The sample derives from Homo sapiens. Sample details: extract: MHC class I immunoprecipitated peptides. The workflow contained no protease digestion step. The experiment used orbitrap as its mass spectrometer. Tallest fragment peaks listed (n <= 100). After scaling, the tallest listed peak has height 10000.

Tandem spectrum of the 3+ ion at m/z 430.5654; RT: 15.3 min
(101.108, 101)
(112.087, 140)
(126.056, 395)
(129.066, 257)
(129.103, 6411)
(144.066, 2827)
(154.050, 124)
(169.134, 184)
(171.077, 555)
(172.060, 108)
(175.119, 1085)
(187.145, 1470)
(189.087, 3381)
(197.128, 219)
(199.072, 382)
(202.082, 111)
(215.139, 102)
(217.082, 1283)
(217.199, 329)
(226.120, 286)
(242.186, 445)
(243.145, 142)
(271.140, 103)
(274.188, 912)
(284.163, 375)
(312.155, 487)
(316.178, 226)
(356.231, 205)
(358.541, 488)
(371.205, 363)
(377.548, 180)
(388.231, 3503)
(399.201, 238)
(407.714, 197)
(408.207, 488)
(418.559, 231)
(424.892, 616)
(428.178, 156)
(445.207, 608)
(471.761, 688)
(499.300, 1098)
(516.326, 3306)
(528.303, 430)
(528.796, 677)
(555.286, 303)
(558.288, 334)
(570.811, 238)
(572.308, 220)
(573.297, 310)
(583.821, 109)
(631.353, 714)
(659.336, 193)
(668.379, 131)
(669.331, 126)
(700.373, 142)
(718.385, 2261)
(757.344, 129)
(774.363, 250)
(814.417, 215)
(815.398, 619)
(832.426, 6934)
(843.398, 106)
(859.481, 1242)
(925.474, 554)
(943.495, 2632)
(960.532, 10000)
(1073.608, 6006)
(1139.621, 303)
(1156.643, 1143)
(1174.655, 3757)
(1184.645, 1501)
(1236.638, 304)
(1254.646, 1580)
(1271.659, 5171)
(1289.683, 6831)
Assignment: DTIKNSDKNVR
Confidence: near certain, 99%
Formula: C52H92N18O20
Calculated mass: 1288.6735 Da
Cleavages seen: 9 of 10
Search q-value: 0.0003
Taxon: Homo sapiens
Order not fixed by the main ion series: I3-K4
Peak assignments:
- y1, 175.119
- y2, 274.188
- y3, 388.231
- y4, 516.326
- y5, 631.353
- y5²⁺, 316.178
- y6, 718.385
- y7, 832.426
- y9, 1073.608
- y9³⁺, 358.541
- y10, 1174.655
- b2, 217.082
- b5, 572.308
- b6, 659.336
- b7, 774.363
- b10²⁺, 558.288
- y3-NH3, 371.205
- y4-NH3, 499.300
- y6-H2O, 700.373
- y7-H2O, 814.417
- y7-NH3, 815.398
- y7-H2O²⁺, 407.714
- y7-NH3²⁺, 408.207
- y8-NH3, 943.495
- y8-H2O²⁺, 471.761
- y9-H2O²⁺, 528.303
- y9-NH3²⁺, 528.796
- y10-H2O, 1156.643
- b2-H2O, 199.072
- b3-H2O, 312.155
- b7-NH3, 757.344
- a2, 189.087
- parent-NH3³⁺, 424.892
- parent, 1289.683
- internal-TI-CO, 187.145
- internal-TI-H2O, 197.128
- internal-NS, 202.082
- internal-TI, 215.139
- internal-IK, 242.186
- internal-KN, 243.145
- internal-IKN, 356.231
- internal-KNSD, 445.207
- imm(K), 101.108
- imm(R-NH3), 112.087